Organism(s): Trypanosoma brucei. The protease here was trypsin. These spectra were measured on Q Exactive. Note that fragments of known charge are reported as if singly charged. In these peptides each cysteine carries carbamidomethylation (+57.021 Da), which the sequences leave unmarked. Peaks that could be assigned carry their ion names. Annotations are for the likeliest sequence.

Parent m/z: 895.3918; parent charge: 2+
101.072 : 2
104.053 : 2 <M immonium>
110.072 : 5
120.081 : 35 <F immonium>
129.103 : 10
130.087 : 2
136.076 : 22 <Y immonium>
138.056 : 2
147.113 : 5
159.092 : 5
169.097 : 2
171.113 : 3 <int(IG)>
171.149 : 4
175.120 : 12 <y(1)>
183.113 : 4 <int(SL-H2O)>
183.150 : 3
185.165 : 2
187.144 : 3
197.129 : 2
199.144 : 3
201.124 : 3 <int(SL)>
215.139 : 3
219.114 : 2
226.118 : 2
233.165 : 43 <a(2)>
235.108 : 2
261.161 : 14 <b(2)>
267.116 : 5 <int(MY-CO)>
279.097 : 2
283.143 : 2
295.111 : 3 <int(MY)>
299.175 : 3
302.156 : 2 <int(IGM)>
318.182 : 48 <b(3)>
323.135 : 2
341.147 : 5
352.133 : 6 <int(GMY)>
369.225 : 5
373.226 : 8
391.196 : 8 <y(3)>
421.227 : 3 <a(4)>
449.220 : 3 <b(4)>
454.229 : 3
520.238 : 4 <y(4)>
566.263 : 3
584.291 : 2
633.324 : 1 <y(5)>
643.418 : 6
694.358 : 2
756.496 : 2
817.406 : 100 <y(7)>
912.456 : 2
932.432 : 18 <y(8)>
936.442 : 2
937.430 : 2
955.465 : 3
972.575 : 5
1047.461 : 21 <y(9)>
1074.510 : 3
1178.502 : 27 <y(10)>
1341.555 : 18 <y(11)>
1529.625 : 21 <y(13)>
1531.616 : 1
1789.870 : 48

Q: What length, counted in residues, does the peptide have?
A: The peptide has 15 residues.

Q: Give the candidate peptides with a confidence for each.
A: FIGMYMDDPSLESER (0.99)

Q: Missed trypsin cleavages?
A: Zero missed sites.

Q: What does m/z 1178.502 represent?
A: The identity of the m/z 1178.502 peak is y(10): the last 10 residues (MDDPSLESER), charge 1+.

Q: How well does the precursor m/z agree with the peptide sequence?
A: Expected m/z 895.3922; deviation -0.5 ppm.

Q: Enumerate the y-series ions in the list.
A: y1, y3, y4, y5, y7, y8, y9, y10, y11 and y13.